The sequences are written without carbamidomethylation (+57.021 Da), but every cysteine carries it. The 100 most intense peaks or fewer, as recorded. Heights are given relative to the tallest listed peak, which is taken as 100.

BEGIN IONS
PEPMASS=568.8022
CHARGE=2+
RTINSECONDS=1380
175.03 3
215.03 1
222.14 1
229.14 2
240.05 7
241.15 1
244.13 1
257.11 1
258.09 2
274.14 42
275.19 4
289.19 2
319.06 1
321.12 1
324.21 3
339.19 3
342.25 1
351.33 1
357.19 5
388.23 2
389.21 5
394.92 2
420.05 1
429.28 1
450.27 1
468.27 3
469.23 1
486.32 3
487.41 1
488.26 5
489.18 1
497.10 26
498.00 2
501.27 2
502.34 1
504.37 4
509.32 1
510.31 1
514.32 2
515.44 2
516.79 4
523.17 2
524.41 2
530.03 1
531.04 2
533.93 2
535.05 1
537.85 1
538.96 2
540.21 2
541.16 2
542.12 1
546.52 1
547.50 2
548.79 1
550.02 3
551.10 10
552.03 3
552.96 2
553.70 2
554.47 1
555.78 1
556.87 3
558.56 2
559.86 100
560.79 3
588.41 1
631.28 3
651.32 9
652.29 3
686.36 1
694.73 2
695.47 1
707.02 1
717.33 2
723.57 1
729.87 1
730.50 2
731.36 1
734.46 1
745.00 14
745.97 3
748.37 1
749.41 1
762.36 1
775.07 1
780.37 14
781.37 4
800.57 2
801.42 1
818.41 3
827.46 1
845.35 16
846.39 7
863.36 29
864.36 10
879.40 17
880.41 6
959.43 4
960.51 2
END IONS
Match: EKVEYVDVR
Confidence: confident, 99%
PTMs: none | Calculated monoisotopic mass: 1135.5873 Da | Error: +2.2 ppm | Source protein: Glutamine synthetase (glnA1, P9WN39) | Protein positions: 16-24 | Protein's organism: Mycobacterium tuberculosis | Precursor neutral mass: 1135.590 Da | Order taken from the database: none
Peaks accounted for:
m/z 175.03: y1
m/z 240.05: b2-H2O
m/z 274.14: y2
m/z 339.19: b3-H2O
m/z 357.19: b3
m/z 389.21: y3
m/z 468.27: b4-H2O
m/z 486.32: b4
m/z 487.41: b4 M+1
m/z 488.26: y4
m/z 489.18: y4 M+1
m/z 504.37: y8(2+)
m/z 559.86: prec-H2O(2+)
m/z 631.28: b5-H2O
m/z 651.32: y5
m/z 652.29: y5 M+1
m/z 730.50: b6-H2O
m/z 780.37: y6
m/z 781.37: y6 M+1
m/z 845.35: b7-H2O
m/z 863.36: b7
m/z 864.36: b7 M+1
m/z 879.40: y7
m/z 880.41: y7 M+1

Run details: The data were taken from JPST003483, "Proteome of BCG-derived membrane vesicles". Sampled organism(s): Mycobacterium tuberculosis variant bovis BCG. The sample: strain: BCG; material: membrane vesicles; extract: SDS-PAGE in-gel tryptic digest. Peptides were produced with trypsin as the protease. Note that the instrument was LTQ Orbitrap Velos Pro. Low-resolution MS/MS; allow 0.5 m/z on fragment masses.